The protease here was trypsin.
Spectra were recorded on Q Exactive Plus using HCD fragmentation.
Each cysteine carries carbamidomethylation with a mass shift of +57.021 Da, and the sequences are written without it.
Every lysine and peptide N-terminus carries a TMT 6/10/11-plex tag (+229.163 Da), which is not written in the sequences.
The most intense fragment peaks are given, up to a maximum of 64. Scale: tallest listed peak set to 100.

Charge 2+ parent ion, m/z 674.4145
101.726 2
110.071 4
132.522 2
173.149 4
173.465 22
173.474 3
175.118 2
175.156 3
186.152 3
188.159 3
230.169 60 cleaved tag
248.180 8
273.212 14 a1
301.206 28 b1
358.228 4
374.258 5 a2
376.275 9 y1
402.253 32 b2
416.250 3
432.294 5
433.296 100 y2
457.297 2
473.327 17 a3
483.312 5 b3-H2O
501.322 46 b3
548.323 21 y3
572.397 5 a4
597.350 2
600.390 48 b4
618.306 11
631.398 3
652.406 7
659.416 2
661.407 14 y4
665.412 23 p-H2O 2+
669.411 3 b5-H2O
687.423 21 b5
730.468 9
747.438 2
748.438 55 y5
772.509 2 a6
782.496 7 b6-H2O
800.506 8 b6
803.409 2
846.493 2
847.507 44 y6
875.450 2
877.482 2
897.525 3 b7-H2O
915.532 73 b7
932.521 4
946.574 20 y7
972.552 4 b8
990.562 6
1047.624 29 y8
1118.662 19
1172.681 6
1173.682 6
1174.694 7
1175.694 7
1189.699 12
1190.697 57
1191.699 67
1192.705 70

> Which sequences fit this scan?
1) ATVVSLDGK (99%)

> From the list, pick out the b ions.
b1, b2, b3, b4, b5, b6, b7 and b8.

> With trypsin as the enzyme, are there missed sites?
The peptide contains none.